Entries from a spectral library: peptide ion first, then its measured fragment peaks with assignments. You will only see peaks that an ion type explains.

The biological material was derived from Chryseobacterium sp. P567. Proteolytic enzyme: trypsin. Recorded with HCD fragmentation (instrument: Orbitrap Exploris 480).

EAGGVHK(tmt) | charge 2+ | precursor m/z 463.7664
(110.071 100) = Imm-H
(173.092 6) = a2
(183.077 4) = b2-H2O
(230.170 15) = cleaved tag
(240.098 2) = b3-H2O
(297.119 5) = b4-H2O
(315.130 4) = b4
(335.216 4) = y4^2
(363.727 13) = y5^2
(376.276 32) = y1
(399.246 6) = y6^2
(454.761 19) = precursor-H2O^2
(513.334 38) = y2
(533.244 2) = b6-H2O
(551.256 2) = b6
(612.403 3) = y3
(669.425 2) = y4
(726.445 6) = y5
Reliability: firm

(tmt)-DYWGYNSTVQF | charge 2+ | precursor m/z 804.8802
(120.081 15) = Imm-F
(136.076 65) = Imm-Y
(166.086 20) = y1
(173.128 8) = TV-CO internal
(193.097 6) = GY-CO internal
(201.123 4) = TV internal
(221.092 3) = GY internal
(228.134 14) = VQ internal
(230.170 17) = cleaved tag
(276.134 70) = y2-H2O
(277.118 48) = y2-NH3
(278.113 7) = YN internal
(294.145 14) = y2
(335.135 3) = GYN internal
(345.197 16) = b1
(376.186 3) = y3-NH3
(480.266 8) = a2
(508.260 30) = b2
(666.345 11) = a3
(694.339 38) = b3
(751.361 100) = b4
(886.428 22) = a5
(914.423 64) = b5
(1000.471 6) = a6
(1028.466 33) = b6
(1087.503 7) = a7
(1097.487 12) = b7-H2O
(1115.499 19) = b7
(1188.551 10) = a8
(1198.536 34) = b8-H2O
(1216.546 16) = b8
(1287.618 4) = a9
(1297.605 4) = b9-H2O
(1315.617 3) = b9
Reliability: firm

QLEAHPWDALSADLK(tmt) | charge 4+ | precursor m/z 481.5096
(110.071 8) = Imm-H
(141.066 3) = SA-H2O internal
(159.076 11) = SA internal
(183.113 4) = LS-H2O internal
(187.071 4) = DA internal
(201.123 16) = LS internal
(214.155 7) = a2
(224.139 3) = b2-H2O
(225.123 3) = b2-NH3
(230.170 12) = cleaved tag
(242.150 3) = b2
(245.183 4) = y2^2
(256.144 2) = PW-CO internal
(274.103 6) = SAD internal
(284.139 2) = PW internal
(338.146 3) = EAH internal
(354.165 2) = b3-NH3
(359.249 2) = y1-NH3
(376.275 100) = y1
(387.187 2) = DALS internal
(399.166 9) = PWD internal
(424.219 4) = b4-H2O
(470.202 6) = PWDA internal
(489.228 3) = b8^2
(489.359 30) = y2
(515.740 23) = b9-H2O^2
(524.746 4) = b9^2
(561.277 9) = b5-H2O
(562.261 10) = b5-NH3
(579.289 3) = b5
(586.375 6) = y3-H2O
(604.386 19) = y3
(615.801 2) = b11-H2O^2
(657.412 2) = y4-H2O
(675.423 3) = y4
(744.445 1) = y5-H2O
(762.456 2) = y5
(845.394 2) = b7-NH3
(959.434 2) = b8-H2O
(960.420 15) = b8-NH3
(977.444 3) = b8
(1030.473 3) = b9-H2O
(1031.457 14) = b9-NH3
(1048.482 8) = b9
(1144.548 2) = b10-NH3
Reliability: firm

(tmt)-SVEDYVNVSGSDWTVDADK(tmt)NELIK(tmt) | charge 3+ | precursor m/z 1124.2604
(136.076 13) = Imm-Y
(159.092 23) = Imm-W
(230.170 100) = cleaved tag
(317.203 19) = b1
(376.275 63) = y1
(416.266 13) = b2
(489.364 14) = y2
(545.313 30) = b3
(601.899 59) = y6^2
(660.339 84) = b4
(694.930 76) = y8^2
(801.977 17) = y10^2
(823.405 40) = b5
(922.471 25) = b6
(1036.517 20) = b7
(1118.590 35) = y16^2
(1135.580 32) = b8
(1356.210 18) = y20^2
(1481.700 16) = b12
(1482.694 21) = b12 isotope
Reliability: firm